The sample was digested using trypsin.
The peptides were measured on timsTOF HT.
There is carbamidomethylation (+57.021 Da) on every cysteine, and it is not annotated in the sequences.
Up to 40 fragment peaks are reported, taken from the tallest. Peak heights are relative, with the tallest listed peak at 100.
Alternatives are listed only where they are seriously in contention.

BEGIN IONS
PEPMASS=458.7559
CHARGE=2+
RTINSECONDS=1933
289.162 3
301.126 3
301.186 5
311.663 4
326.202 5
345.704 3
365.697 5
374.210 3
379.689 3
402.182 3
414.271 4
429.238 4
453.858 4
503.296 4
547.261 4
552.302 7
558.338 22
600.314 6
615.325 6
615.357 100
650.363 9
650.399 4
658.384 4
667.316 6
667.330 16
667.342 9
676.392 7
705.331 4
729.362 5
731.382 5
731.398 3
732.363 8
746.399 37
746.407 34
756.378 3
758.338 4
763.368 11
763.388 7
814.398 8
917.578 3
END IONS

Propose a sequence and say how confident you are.
1. GIMGVGINR, 0.99

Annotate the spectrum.
289.162 = y(2), 558.338 = y(5), 615.357 = y(6), 746.399 = y(7), 729.362 = y(7)-NH3

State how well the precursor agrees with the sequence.
The calculated m/z comes out at 458.7553, for an error of +1.3 ppm.

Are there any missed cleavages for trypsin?
The peptide contains none.